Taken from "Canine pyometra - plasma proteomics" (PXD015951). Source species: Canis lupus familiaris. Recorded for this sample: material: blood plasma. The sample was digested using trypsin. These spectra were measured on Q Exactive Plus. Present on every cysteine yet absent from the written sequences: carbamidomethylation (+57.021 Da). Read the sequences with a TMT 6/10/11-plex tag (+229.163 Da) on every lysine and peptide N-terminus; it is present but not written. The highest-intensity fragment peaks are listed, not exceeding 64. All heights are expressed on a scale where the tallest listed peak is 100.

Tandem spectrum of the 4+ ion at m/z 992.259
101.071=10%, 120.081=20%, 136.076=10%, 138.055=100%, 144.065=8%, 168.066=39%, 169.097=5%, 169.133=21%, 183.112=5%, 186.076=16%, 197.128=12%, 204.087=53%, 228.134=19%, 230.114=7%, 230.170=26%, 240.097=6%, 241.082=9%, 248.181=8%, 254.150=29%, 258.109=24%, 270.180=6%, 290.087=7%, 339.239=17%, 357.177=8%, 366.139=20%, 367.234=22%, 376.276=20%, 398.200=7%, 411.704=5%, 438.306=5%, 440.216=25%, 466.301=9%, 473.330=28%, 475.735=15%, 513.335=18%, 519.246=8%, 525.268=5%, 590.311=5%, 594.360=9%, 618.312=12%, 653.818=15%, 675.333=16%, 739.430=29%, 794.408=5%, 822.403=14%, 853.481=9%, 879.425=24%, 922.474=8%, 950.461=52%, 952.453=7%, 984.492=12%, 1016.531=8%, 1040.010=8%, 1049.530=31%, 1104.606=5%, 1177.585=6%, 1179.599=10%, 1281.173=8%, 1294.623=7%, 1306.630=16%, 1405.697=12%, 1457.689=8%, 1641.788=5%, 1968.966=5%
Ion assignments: 376.276: y1 +K; 513.335: y2 +H; 739.430: y4 +PE; 853.481: y5 +N; 1016.531: y6 +Y; 1179.599: y7 +Y; 1294.623: y8 +D; 1457.689: y9 +Y; 984.492: y15++; 1281.173: y21++; 519.246: b2 +EC; 618.312: b3 +V; 675.333: b4 +G; 822.403: b5 +F; 879.425: b6 +G; 950.461: b7 +A; 1049.530: b8 +V; 1177.585: b9 +Q; 1306.630: b10 +E; 1405.697: b11 +V; 1040.010: y16-NH3++; 794.408: a5; 228.134: internal-GAV; 230.114: internal-ASA; 254.150: internal-PVG; 270.180: internal-VGL; 357.177: internal-VQE; 367.234: internal-PVGL; 466.301: internal-PVGLV; 594.360: internal-PVGLVQ; 101.071: imm Q; 120.081: imm F; 136.076: imm Y; 230.170: cleaved tag
Call: ECVGFGAVQEVPVGLVQPASAALYDYYNPEHK, firm, 99%
Chemical formula: C175[13C]8H275N41[15N]2O53S
Matched intensity: 51%
Cleavages seen: 19 of 31
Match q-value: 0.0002
Organism: Canis lupus
Measured neutral mass: 3965.007 Da